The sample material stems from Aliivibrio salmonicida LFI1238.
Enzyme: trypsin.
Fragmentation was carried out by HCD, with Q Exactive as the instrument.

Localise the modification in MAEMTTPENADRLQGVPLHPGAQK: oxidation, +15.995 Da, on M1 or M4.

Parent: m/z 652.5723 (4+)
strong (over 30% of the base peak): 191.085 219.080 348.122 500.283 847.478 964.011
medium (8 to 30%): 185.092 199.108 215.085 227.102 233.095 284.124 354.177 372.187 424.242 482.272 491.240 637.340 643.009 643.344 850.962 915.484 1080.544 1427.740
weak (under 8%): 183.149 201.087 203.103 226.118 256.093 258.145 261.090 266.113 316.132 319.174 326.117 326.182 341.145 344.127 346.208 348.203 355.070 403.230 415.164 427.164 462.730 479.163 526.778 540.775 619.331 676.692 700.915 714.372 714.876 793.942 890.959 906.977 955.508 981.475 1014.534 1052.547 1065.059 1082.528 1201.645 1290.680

The modification is placed on M1, which gives M[Oxidation]AEMTTPENADRLQGVPLHPGAQK. The ions b2 at 219.080 and b3 at 348.122 fit M1 and not M4.

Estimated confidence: 99%
Ions assigned:
- 346.208: y3
- 403.230: y4
- 500.283: y5
- 637.340: y6
- 319.174: y6(2+)
- 847.478: y8
- 424.242: y8(2+)
- 700.915: y13(2+)
- 793.942: y15(2+)
- 850.962: y16(2+)
- 915.484: y17(2+)
- 964.011: y18(2+)
- 643.009: y18(3+)
- 1014.534: y19(2+)
- 676.692: y19(3+)
- 1065.059: y20(2+)
- 219.080: b2
- 348.122: b3
- 479.163: b4
- 258.145: y2-17
- 906.977: y17-17(2+)
- 284.124: b3-64
- 415.164: b4-64
- 191.085: a2
- 185.092: int. TT-18
- 199.108: int. TP
- 201.087: int. AE
- 203.103: int. TT
- 215.085: int. MT-18
- 226.118: int. PGA
- 227.102: int. PE
- 233.095: int. MT
- 261.090: int. EM
- 341.145: int. PEN
- 348.203: int. PLH
- 354.177: int. PGAQ
- 643.344: y18(3+) isotope